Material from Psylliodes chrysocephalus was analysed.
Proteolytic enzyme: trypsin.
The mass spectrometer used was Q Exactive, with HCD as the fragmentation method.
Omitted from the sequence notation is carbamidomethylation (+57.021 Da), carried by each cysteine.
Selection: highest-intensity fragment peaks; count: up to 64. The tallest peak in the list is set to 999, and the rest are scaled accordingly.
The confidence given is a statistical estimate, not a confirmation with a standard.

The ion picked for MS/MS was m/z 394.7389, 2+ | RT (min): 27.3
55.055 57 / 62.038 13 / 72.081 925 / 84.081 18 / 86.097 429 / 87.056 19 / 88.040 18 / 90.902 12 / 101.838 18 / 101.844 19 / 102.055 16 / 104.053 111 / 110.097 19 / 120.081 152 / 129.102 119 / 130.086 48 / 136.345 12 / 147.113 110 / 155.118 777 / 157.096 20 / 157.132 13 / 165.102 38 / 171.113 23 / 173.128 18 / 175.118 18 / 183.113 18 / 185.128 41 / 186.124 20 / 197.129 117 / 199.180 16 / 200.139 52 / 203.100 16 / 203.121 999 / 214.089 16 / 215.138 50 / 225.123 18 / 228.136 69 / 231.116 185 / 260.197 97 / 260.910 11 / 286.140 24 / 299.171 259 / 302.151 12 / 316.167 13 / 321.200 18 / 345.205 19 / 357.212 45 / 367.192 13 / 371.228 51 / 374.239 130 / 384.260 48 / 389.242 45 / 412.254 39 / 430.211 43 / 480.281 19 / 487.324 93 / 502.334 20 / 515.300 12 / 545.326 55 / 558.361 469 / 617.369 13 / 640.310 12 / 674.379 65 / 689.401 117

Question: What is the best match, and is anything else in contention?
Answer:
1. VMAINIK - 99%

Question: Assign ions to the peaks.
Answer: 72.081 [imm. V] | 84.081 [imm. K-NH3] | 86.097 [imm. L/I] | 87.056 [imm. N] | 104.053 [imm. M] | 129.102 [y1-H2O] | 130.086 [y1-NH3] | 147.113 [y1] | 157.132 [internal AI-CO] | 185.128 [internal AI] | 200.139 [internal IN-CO] | 203.121 [a2] | 228.136 [internal IN] | 231.116 [b2] | 260.197 [y2] | 299.171 [internal AIN] | 302.151 [b3] | 316.167 [internal MAI] | 345.205 [y6²⁺] | 357.212 [y3-NH3] | 374.239 [y3] | 412.254 [internal AINI] | 430.211 [internal MAIN] | 487.324 [y4] | 558.361 [y5] | 689.401 [y6]

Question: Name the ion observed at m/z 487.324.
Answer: The peak at m/z 487.324 is assigned to y4, which represents the last 4 residues (INIK), charge 1+.

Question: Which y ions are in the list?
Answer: y1, y2, y3, y4, y5 and y6.

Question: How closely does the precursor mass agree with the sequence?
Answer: That is an error of +0.8 ppm, since the calculated m/z is 394.7386.